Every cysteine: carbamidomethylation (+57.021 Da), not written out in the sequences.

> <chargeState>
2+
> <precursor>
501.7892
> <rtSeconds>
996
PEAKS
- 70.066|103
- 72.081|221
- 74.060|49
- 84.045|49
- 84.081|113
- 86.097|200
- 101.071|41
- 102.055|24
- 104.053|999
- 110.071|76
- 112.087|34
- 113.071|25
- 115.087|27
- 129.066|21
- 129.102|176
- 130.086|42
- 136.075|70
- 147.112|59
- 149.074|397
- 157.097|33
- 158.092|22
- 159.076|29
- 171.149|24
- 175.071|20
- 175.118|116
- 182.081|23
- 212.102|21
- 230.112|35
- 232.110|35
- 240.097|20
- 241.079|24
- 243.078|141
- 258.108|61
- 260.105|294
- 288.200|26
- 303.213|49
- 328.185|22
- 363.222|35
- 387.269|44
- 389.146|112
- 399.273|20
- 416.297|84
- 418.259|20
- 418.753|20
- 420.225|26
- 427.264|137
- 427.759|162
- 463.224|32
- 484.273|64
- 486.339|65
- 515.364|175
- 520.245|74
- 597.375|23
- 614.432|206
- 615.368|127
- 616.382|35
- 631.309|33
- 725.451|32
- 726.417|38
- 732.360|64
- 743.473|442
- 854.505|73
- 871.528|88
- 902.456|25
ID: MQEVVLRK (0.99)
Mods: none
Formula: C43H79N13O12S
Theoretical neutral mass: 1001.5692 Da
Error: -5.3 ppm
Backbone bonds with an ion: 7 of 7
Protein match: Uncharacterized protein (NITMOv2_3785, A0A0K2GGW2)
Position in protein: 61-68
Fragment matches: y1 147.112; y2 303.213; y3 416.297; y4 515.364; y5 614.432; y6 743.473; y7 871.528; b2 260.105; b3 389.146; y1-H2O 129.102; y1-NH3 130.086; y3-NH3 399.273; y7-NH3 854.505; y7-H2O²⁺ 427.264; y7-NH3²⁺ 427.759; b2-NH3 243.078; b7-NH3²⁺ 420.225; a2 232.110; internal QE-CO 230.112; internal QE-H2O 240.097; internal QE 258.108; internal EVV 328.185; Imm-V 72.081; Imm-E-H2O 84.045; Imm-K-NH3 84.081; Imm-L/I 86.097; Imm-Q 101.071; Imm-E 102.055; Imm-M 104.053; Imm-R-NH3 112.087

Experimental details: The biological source of the sample is Nitrospira moscoviensis. Experimental condition: run type: fraction series; strain: M-1; genome: NZ_CP011801.1; material: cells; medium: NOB mineral salts medium with nitrite; setting: membrane bioreactor, steady state; extract: soluble protein fraction, high pH reversed-phase fractionated; fraction: high pH fraction 3. Digestion enzyme: trypsin. Instrument for these spectra: Q Exactive.